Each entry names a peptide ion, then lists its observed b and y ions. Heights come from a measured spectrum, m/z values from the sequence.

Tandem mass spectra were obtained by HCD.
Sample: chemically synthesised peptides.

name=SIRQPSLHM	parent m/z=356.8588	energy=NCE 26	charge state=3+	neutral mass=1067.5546
mass=150.058;height=0.14 (y(1)+),
mass=201.123;height=0.22 (b(2)+),
mass=243.145;height=0.15 (b(4)++),
mass=287.117;height=0.39 (y(2)+),
mass=292.647;height=0.51 (y(5)++),
mass=357.224;height=1.00 (b(3)+),
mass=400.201;height=0.16 (y(3)+),
mass=434.727;height=0.94 (y(7)++),
mass=485.283;height=0.40 (b(4)+),
mass=487.233;height=0.27 (y(4)+),
mass=491.269;height=0.33 (y(8)++),
mass=582.336;height=0.37 (b(5)+),
mass=584.286;height=0.23 (y(5)+)
//

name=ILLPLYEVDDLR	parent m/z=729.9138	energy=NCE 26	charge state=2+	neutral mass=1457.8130
mass=175.119;height=0.02 (y(1)+),
mass=227.175;height=0.68 (b(2)+),
mass=288.203;height=0.11 (y(2)+),
mass=340.259;height=0.12 (b(3)+),
mass=403.230;height=0.05 (y(3)+),
mass=437.312;height=0.02 (b(4)+),
mass=518.257;height=0.02 (y(4)+),
mass=550.396;height=0.01 (b(5)+),
mass=560.288;height=0.78 (y(9)++),
mass=616.830;height=0.39 (y(10)++),
mass=617.325;height=0.17 (y(5)+),
mass=746.368;height=0.08 (y(6)+),
mass=909.431;height=0.20 (y(7)+),
mass=1022.515;height=0.06 (y(8)+),
mass=1119.568;height=1.00 (y(9)+),
mass=1232.652;height=0.15 (y(10)+),
mass=1345.736;height=0.02 (y(11)+)
//

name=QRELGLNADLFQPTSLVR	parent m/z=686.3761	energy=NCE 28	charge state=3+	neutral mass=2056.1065
mass=175.119;height=0.04 (y(1)+),
mass=274.187;height=0.02 (y(2)+),
mass=336.706;height=0.13 (y(6)++),
mass=387.271;height=0.02 (y(3)+),
mass=406.225;height=0.05 (b(7)++),
mass=414.210;height=0.03 (b(3)+),
mass=441.743;height=0.04 (b(8)++),
mass=474.303;height=0.04 (y(4)+),
mass=499.257;height=0.29 (b(9)++),
mass=527.294;height=0.03 (b(4)+),
mass=555.799;height=0.09 (b(10)++),
mass=575.351;height=0.05 (y(5)+),
mass=584.315;height=0.02 (b(5)+),
mass=629.333;height=0.03 (b(11)++),
mass=672.404;height=1.00 (y(6)+),
mass=693.362;height=0.01 (b(12)++),
mass=697.399;height=0.08 (b(6)+),
mass=800.462;height=0.30 (y(7)+),
mass=811.442;height=0.05 (b(7)+),
mass=882.479;height=0.03 (b(8)+),
mass=947.531;height=0.27 (y(8)+),
mass=997.506;height=0.34 (b(9)+),
mass=1060.615;height=0.04 (y(9)+),
mass=1110.590;height=0.16 (b(10)+),
mass=1175.642;height=0.03 (y(10)+),
mass=1257.659;height=0.08 (b(11)+),
mass=1385.717;height=0.04 (b(12)+)
//

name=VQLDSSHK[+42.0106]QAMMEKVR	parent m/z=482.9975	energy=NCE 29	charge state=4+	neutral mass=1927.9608
mass=175.119;height=0.17 (y(1)+),
mass=201.645;height=0.02 (y(3)++),
mass=228.134;height=0.54 (b(2)+),
mass=266.166;height=0.02 (y(4)++),
mass=274.187;height=0.10 (y(2)+),
mass=331.686;height=0.10 (y(5)++),
mass=341.218;height=0.03 (b(3)+),
mass=397.207;height=0.16 (y(6)++),
mass=402.282;height=0.26 (y(3)+),
mass=432.725;height=0.12 (y(7)++),
mass=433.894;height=0.06 (y(10)+++),
mass=462.904;height=0.06 (y(11)+++),
mass=491.915;height=0.34 (y(12)+++),
mass=496.754;height=0.03 (y(8)++),
mass=530.257;height=0.45 (y(13)+++),
mass=531.325;height=0.47 (y(4)+),
mass=567.952;height=0.99 (y(14)+++),
mass=568.788;height=0.03 (b(10)++),
mass=581.807;height=0.21 (y(9)++),
mass=650.337;height=0.34 (y(10)++),
mass=662.365;height=0.72 (y(5)+),
mass=693.853;height=0.21 (y(11)++),
mass=737.369;height=0.63 (y(12)++),
mass=793.406;height=0.35 (y(6)+),
mass=794.882;height=1.00 (y(13)++),
mass=851.424;height=0.16 (y(14)++),
mass=864.443;height=0.28 (y(7)+),
mass=992.502;height=0.13 (y(8)+),
mass=1162.607;height=0.07 (y(9)+)
//

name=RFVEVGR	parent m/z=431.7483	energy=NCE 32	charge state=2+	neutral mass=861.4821
mass=175.119;height=0.68 (y(1)+),
mass=232.140;height=0.07 (y(2)+),
mass=266.648;height=0.02 (b(4)++),
mass=304.177;height=0.06 (b(2)+),
mass=331.209;height=0.63 (y(3)+),
mass=403.245;height=0.17 (b(3)+),
mass=460.251;height=0.21 (y(4)+),
mass=532.288;height=0.98 (b(4)+),
mass=559.320;height=0.49 (y(5)+),
mass=631.356;height=0.27 (b(5)+),
mass=688.378;height=0.35 (b(6)+),
mass=706.388;height=1.00 (y(6)+)
//

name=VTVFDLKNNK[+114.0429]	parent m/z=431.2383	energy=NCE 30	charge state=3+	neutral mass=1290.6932
mass=201.123;height=1.00 (b(2)+),
mass=261.156;height=0.27 (y(1)+),
mass=365.714;height=0.05 (y(5)++),
mass=375.199;height=0.14 (y(2)+),
mass=402.237;height=0.09 (b(7)++),
mass=496.762;height=0.12 (y(7)++),
mass=546.296;height=0.07 (y(8)++),
mass=562.287;height=0.05 (b(5)+),
mass=617.337;height=0.25 (y(4)+),
mass=675.371;height=0.07 (b(6)+),
mass=730.421;height=0.26 (y(5)+),
mass=845.448;height=0.50 (y(6)+),
mass=992.516;height=0.44 (y(7)+)
//

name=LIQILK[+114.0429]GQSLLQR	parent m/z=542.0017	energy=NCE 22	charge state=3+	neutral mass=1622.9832
mass=175.119;height=0.02 (y(1)+),
mass=227.175;height=0.28 (b(2)+),
mass=303.178;height=0.03 (y(2)+),
mass=308.692;height=0.01 (y(5)++),
mass=355.234;height=0.20 (b(3)+),
mass=372.722;height=0.01 (y(6)++),
mass=401.233;height=0.05 (y(7)++),
mass=412.274;height=0.01 (b(6)++),
mass=416.262;height=0.10 (y(3)+),
mass=468.318;height=0.10 (b(4)+),
mass=504.814;height=0.03 (b(8)++),
mass=522.301;height=0.22 (y(8)++),
mass=529.346;height=0.07 (y(4)+),
mass=548.330;height=0.02 (b(9)++),
mass=578.844;height=0.28 (y(9)++),
mass=581.402;height=0.06 (b(5)+),
mass=616.378;height=0.17 (y(5)+),
mass=635.385;height=0.35 (y(10)++),
mass=699.415;height=1.00 (y(11)++),
mass=744.436;height=0.02 (y(6)+),
mass=755.957;height=0.09 (y(12)++),
mass=801.458;height=0.13 (y(7)+),
mass=823.540;height=0.03 (b(6)+),
mass=1043.596;height=0.02 (y(8)+),
mass=1095.652;height=0.01 (b(9)+),
mass=1156.680;height=0.02 (y(9)+)
//

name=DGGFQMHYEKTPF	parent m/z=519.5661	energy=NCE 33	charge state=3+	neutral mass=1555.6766
mass=166.086;height=0.78 (y(1)+),
mass=173.056;height=0.23 (b(2)+),
mass=230.077;height=0.10 (b(3)+),
mass=263.139;height=1.00 (y(2)+),
mass=364.187;height=0.16 (y(3)+),
mass=377.146;height=0.01 (b(4)+),
mass=461.227;height=0.12 (y(7)++),
mass=492.282;height=0.04 (y(4)+),
mass=526.747;height=0.17 (y(8)++),
mass=590.776;height=0.13 (y(9)++),
mass=621.324;height=0.03 (y(5)+),
mass=664.311;height=0.11 (y(10)++),
mass=692.821;height=0.08 (y(11)++),
mass=721.332;height=0.04 (y(12)++),
mass=784.388;height=0.04 (y(6)+),
mass=921.446;height=0.02 (y(7)+)
//

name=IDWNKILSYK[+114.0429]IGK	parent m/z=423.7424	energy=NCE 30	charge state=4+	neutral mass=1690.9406
mass=147.113;height=0.26 (y(1)+),
mass=204.134;height=1.00 (y(2)+),
mass=229.118;height=0.29 (b(2)+),
mass=317.218;height=0.84 (y(3)+),
mass=361.713;height=0.06 (y(5)++),
mass=385.713;height=0.04 (b(6)++),
mass=405.229;height=0.03 (y(6)++),
mass=559.356;height=0.43 (y(4)+),
mass=582.361;height=0.12 (y(9)++),
mass=657.336;height=0.48 (b(5)+),
mass=722.420;height=0.21 (y(5)+),
mass=770.420;height=0.28 (b(6)+),
mass=809.452;height=0.47 (y(6)+),
mass=883.504;height=0.05 (b(7)+),
mass=922.536;height=0.19 (y(7)+),
mass=1035.620;height=0.05 (y(8)+)
//